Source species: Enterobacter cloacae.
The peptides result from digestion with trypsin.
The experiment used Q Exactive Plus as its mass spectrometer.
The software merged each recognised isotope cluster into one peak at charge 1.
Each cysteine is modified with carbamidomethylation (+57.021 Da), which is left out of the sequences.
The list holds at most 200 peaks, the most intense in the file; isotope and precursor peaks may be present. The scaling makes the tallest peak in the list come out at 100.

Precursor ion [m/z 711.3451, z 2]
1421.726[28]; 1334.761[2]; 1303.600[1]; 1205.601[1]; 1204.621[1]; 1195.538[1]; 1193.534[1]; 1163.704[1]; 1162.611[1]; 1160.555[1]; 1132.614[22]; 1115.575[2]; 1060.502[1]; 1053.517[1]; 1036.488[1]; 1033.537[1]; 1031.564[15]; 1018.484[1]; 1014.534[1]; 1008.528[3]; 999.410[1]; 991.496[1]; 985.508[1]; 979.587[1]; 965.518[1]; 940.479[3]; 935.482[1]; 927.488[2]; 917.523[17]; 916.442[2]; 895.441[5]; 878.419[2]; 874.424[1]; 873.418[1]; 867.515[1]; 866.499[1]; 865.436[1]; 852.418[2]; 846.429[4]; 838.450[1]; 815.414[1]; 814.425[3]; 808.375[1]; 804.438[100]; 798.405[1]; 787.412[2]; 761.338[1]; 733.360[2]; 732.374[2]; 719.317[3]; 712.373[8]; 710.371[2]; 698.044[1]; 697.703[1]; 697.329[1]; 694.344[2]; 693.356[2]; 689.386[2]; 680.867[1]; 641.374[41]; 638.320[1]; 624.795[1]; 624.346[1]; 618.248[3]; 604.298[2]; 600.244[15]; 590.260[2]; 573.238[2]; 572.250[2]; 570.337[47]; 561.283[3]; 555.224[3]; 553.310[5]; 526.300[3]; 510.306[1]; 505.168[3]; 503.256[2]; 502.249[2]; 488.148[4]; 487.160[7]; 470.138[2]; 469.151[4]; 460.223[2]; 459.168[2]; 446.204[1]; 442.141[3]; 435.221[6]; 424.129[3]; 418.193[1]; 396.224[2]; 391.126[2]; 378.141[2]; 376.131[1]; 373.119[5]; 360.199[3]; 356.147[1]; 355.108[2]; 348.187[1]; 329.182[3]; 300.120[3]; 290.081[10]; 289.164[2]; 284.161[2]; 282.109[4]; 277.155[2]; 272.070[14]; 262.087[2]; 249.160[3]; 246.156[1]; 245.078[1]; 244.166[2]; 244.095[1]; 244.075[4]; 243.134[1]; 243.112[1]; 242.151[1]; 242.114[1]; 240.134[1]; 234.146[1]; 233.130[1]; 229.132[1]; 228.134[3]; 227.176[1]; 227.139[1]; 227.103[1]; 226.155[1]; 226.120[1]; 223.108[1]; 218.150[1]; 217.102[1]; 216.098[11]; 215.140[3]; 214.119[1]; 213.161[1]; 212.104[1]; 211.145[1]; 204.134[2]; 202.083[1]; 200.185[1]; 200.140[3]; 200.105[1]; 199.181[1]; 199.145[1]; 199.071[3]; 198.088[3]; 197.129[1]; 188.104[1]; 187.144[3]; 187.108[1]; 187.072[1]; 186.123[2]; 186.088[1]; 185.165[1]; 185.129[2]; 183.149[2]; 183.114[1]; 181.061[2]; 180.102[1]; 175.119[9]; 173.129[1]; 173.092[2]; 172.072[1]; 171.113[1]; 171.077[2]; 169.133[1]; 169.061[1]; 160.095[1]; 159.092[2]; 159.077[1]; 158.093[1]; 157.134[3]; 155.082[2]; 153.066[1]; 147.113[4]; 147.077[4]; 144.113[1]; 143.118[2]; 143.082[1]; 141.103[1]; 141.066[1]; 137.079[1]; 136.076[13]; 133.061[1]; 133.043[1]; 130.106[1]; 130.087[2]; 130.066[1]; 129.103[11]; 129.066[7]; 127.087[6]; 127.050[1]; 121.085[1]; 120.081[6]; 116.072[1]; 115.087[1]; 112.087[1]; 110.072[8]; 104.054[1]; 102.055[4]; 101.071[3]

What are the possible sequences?
ECTNIYAPLANR
Estimated confidence: confident
Could also be: none found

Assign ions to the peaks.
- 804.44: y7
- 570.34: y5
- 641.37: y6
- 1132.61: y10
- 917.52: y8
- 1031.56: y9
- 600.24: b5-H2O
- 272.07: b2-H2O
- 136.08: Imm-Y
- 216.10: int. TN
- 290.08: b2
- 175.12: y1
- 487.16: b4-H2O
- 373.12: b3-H2O
- 553.31: y5-NH3
- 102.06: a1
- 488.15: b4-NH3
- 249.16: int. IY-CO
- 360.20: y3
- 505.17: b4
- 200.14: int. NI-CO
- 157.13: int. LA-CO
- 228.13: int. NI
- 329.18: int. TNI
- 198.09: int. TN-H2O
- 262.09: a2
- 185.13: int. LA
- 289.16: y2
- 277.16: int. IY
- 183.15: int. PL-CO
- 787.41: y7-NH3
- 391.13: b3
- 396.22: int. PLAN
- 186.09: int. AN
- 376.13: int. CTN
- 133.04: Imm-C(cam)
- 158.09: y1-NH3
- 624.35: y6-NH3
- 112.09: Imm-R-NH3
- 188.10: int. TN-CO
- 211.15: int. PL
- 137.08: Imm-Y 13C
- 217.10: int. TN 13C
- 1014.53: y9-NH3

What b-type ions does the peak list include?
b2, b3 and b4.

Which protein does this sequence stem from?
GTP pyrophosphokinase (TUM16652_19980, A0ABD0BTE5), residues 177 to 188; it is shared, with other genes numbering 6.

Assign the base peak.
The signal at m/z 804.438 corresponds to y7, namely the last 7 residues (YAPLANR), charge 1+.